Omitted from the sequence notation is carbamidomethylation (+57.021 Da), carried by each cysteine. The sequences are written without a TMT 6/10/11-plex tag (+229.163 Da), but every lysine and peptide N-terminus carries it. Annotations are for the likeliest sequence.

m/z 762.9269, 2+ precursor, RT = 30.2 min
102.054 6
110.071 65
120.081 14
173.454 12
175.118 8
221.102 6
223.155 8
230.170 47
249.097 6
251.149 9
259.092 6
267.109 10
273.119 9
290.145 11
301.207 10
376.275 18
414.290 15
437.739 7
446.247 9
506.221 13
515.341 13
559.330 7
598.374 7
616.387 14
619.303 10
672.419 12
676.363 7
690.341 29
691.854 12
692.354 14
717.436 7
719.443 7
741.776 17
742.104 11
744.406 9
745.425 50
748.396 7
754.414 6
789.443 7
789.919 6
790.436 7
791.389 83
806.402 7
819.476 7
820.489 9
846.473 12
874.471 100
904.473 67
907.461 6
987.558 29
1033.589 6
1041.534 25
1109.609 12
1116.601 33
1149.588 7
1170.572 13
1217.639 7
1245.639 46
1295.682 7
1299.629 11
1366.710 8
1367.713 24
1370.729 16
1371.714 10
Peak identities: 230.170 [tag ion], 376.275 [y1], 120.081 [imm(F)], 1109.609 [y8], 1149.588 [b8], 806.402 [b5], 719.443 [y4], 754.414 [precursor-NH3^2], 907.461 [b6], 102.054 [imm(E)]
Sequence: WGGFETLEK, good
PTMs: only the fixed ones; Molecular formula: C66[13C]8H111N13[15N]2O19; Precursor mass error: +0.2 ppm; Intensity explained: 12%; Bond coverage: 4 of 8

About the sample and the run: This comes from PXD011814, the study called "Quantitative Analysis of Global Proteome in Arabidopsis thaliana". The sample was sourced from Arabidopsis thaliana. Sample conditions: material: seedling. The protein sample was treated with trypsin for digestion. Instrument: Q Exactive, HCD.